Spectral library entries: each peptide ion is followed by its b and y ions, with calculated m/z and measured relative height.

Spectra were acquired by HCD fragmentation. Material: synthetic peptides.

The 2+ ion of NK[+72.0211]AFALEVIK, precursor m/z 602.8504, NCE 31
[
> 147.113,"98" = y1
> 260.197,"29" = y2
> 301.200,"1" = y5^2+
> 315.166,"100" = b2
> 359.265,"17" = y3
> 386.203,"42" = b3
> 488.308,"14" = y4
> 529.798,"1" = b9^2+
> 533.272,"13" = b4
> 545.829,"4" = y9^2+
> 601.392,"6" = y5
> 604.309,"3" = b5
> 672.429,"18" = y6
> 717.393,"55" = b6
> 819.497,"38" = y7
> 846.436,"12" = b7
> 890.535,"68" = y8
> 945.504,"1" = b8
]

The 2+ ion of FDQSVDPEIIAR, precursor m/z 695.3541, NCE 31
[
> 175.119,"10" = y1
> 246.156,"8" = y2
> 263.103,"17" = b2
> 349.713,"6" = y6^2+
> 359.240,"11" = y3
> 391.161,"11" = b3
> 407.227,"1" = y7^2+
> 472.324,"8" = y4
> 478.193,"8" = b4
> 564.306,"1" = y10^2+
> 577.262,"1" = b5
> 601.367,"2" = y5
> 692.289,"2" = b6
> 698.420,"100" = y6
> 789.341,"1" = b7
> 813.446,"41" = y7
> 912.515,"17" = y8
> 999.547,"28" = y9
> 1031.468,"1" = b9
> 1127.605,"5" = y10
> 1215.589,"1" = b11
> 1242.632,"3" = y11
]

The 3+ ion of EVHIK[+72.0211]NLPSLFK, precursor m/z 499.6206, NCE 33
[
> 147.113,"14" = y1
> 204.136,"1" = y3^2+
> 229.118,"2" = b2
> 240.134,"1" = b4^2+
> 294.181,"35" = y2
> 296.179,"26" = y5^2+
> 340.192,"1" = b5^2+
> 366.177,"27" = b3
> 407.265,"11" = y3
> 479.261,"11" = b4
> 494.297,"29" = y4
> 591.350,"100" = y5
> 634.872,"1" = y10^2+
> 679.377,"20" = b5
> 704.434,"4" = y6
> 793.420,"43" = b6
> 818.477,"3" = y7
> 906.504,"4" = b7
]

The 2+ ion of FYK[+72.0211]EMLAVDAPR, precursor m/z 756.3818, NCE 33
[
> 175.119,"17" = y1
> 272.172,"17" = y2
> 311.139,"11" = b2
> 343.209,"63" = y3
> 458.236,"17" = y4
> 511.255,"39" = b3
> 557.304,"18" = y5
> 601.316,"3" = y10^2+
> 628.341,"59" = y6
> 640.298,"8" = b4
> 741.425,"48" = y7
> 872.466,"73" = y8
> 1001.508,"100" = y9
> 1201.625,"65" = y10
> 1364.688,"3" = y11
]

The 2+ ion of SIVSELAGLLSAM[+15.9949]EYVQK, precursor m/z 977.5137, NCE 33
[
> 147.113,"15" = y1
> 201.123,"100" = b2
> 275.171,"31" = y2
> 300.192,"39" = b3
> 374.240,"30" = y3
> 387.224,"13" = b4
> 516.266,"15" = b5
> 537.303,"40" = y4
> 629.350,"13" = b6
> 666.346,"21" = y5
> 700.388,"7" = b7
> 757.409,"13" = b8
> 813.381,"22" = y6
> 870.493,"9" = b9
> 884.418,"21" = y7
> 971.450,"71" = y8
> 983.577,"4" = b10
> 1084.534,"59" = y9
> 1197.618,"9" = y10
> 1254.640,"64" = y11
> 1325.677,"42" = y12
> 1438.761,"13" = y13
> 1567.804,"4" = y14
> 1654.836,"6" = y15
]

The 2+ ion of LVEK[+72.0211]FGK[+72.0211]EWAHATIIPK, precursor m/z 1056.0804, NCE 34
[
> 147.113,"20" = y1
> 213.160,"22" = b2
> 244.166,"100" = y2
> 342.202,"10" = b3
> 357.250,"17" = y3
> 542.318,"11" = b4
> 571.381,"6" = y5
> 779.477,"10" = y7
> 850.515,"7" = y8
> 950.004,"6" = y15^2+
> 1036.594,"9" = y9
> 1075.567,"5" = b8
> 1165.636,"6" = y10
> 1332.683,"6" = b10
> 1422.774,"17" = y12
> 1469.742,"5" = b11
> 1540.779,"16" = b12
> 1569.842,"13" = y13
> 1641.827,"9" = b13
> 1754.911,"7" = b14
> 1867.995,"10" = b15
]

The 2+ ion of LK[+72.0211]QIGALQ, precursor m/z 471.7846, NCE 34
[
> 147.076,"100" = y1
> 260.160,"20" = y2
> 278.179,"1" = b4^2+
> 306.689,"3" = b5^2+
> 314.207,"22" = b2
> 342.208,"1" = b6^2+
> 442.266,"33" = b3
> 555.350,"10" = b4
> 612.372,"7" = b5
> 683.409,"10" = b6
]

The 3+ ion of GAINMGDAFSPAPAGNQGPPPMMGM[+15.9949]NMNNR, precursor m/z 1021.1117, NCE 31
[
> 129.066,"4" = b2
> 175.119,"86" = y1
> 242.150,"10" = b3
> 289.162,"12" = y2
> 356.193,"8" = b4
> 398.165,"1" = y6^2+
> 403.205,"15" = y3
> 487.233,"27" = b5
> 492.196,"1" = y8^2+
> 534.245,"14" = y4
> 544.255,"7" = b6
> 606.243,"24" = y10^2+
> 654.769,"67" = y11^2+
> 703.296,"100" = y12^2+
> 730.319,"8" = b8
> 731.807,"21" = y13^2+
> 795.324,"8" = y6
> 852.345,"26" = y7
> 852.857,"8" = y15^2+
> 877.387,"28" = b9
> 881.368,"7" = y16^2+
> 916.887,"3" = y17^2+
> 964.419,"24" = b10
> 965.413,"59" = y18^2+
> 983.386,"35" = y8
> 1000.932,"8" = y19^2+
> 1049.458,"66" = y20^2+
> 1061.472,"10" = b11
> 1092.974,"24" = y21^2+
> 1132.509,"20" = b12
> 1211.479,"21" = y10
> 1300.599,"9" = b14
> 1308.532,"32" = y11
> 1405.584,"27" = y12
> 1410.593,"1" = y27^2+
> 1462.606,"51" = y13
> 1471.663,"4" = b16
> 1502.653,"2" = y29^2+
> 1656.744,"8" = b18
> 1929.819,"2" = y18
]

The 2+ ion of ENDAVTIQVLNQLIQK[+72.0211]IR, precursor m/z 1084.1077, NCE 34
[
> 175.119,"43" = y1
> 244.093,"8" = b2
> 288.203,"17" = y2
> 359.120,"36" = b3
> 430.157,"31" = b4
> 488.319,"20" = y3
> 529.225,"14" = b5
> 616.378,"43" = y4
> 630.273,"7" = b6
> 729.462,"25" = y5
> 743.357,"3" = b7
> 842.546,"25" = y6
> 871.416,"2" = b8
> 970.484,"2" = b9
> 970.604,"22" = y7
> 1083.568,"2" = b10
> 1084.647,"58" = y8
> 1197.611,"2" = b11
> 1197.731,"81" = y9
> 1296.800,"59" = y10
> 1325.670,"2" = b12
> 1424.858,"100" = y11
> 1537.942,"35" = y12
> 1638.990,"69" = y13
> 1738.058,"8" = y14
]

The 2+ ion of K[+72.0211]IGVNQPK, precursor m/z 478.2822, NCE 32
[
> 147.113,"3" = y1
> 244.166,"27" = y2
> 292.674,"1" = b5^2+
> 293.171,"1" = y5^2+
> 314.207,"13" = b2
> 356.703,"1" = b6^2+
> 371.229,"5" = b3
> 372.224,"4" = y3
> 378.224,"1" = y7^2+
> 470.297,"2" = b4
> 486.267,"10" = y4
> 584.340,"1" = b5
> 585.336,"4" = y5
> 642.357,"100" = y6
> 712.399,"2" = b6
> 755.441,"22" = y7
> 809.452,"1" = b7
]

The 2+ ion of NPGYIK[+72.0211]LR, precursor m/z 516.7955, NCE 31
[
> 175.119,"61" = y1
> 212.103,"30" = b2
> 269.124,"11" = b3
> 288.203,"33" = y2
> 301.205,"4" = y4^2+
> 373.198,"5" = b6^2+
> 382.737,"1" = y5^2+
> 459.774,"60" = y7^2+
> 488.319,"100" = y3
> 545.272,"1" = b5
> 601.403,"52" = y4
> 745.388,"1" = b6
> 764.466,"50" = y5
> 821.488,"70" = y6
> 918.541,"7" = y7
]